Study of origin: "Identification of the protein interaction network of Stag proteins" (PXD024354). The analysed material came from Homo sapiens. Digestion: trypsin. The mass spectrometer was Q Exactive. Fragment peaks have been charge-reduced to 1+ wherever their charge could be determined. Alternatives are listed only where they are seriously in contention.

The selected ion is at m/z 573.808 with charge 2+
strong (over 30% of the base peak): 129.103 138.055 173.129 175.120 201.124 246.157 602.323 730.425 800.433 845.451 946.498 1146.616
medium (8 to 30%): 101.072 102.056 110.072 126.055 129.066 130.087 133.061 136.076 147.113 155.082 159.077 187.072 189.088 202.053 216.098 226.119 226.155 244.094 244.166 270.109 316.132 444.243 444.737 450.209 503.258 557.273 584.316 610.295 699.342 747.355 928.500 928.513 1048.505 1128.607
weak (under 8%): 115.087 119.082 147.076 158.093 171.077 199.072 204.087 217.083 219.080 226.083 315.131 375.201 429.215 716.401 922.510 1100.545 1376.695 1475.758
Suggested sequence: SLTDKVQEAR
Confidence in the match: almost certain, 99%
Other candidates: none found
Modified residues: none
Calculated monoisotopic mass: 1145.6041 Da
Backbone bonds with an ion: 8 of 9
Observed mass: 1145.601 Da
Annotation: 101.072 Q immonium; 102.056 E immonium; 158.093 y1-NH3; 173.129 a2; 175.120 y1; 201.124 b2; 246.157 y2; 375.201 y3; 503.258 y4; 584.316 y5-H2O; 602.323 y5; 730.425 y6; 845.451 y7; 946.498 y8; 1146.616 parent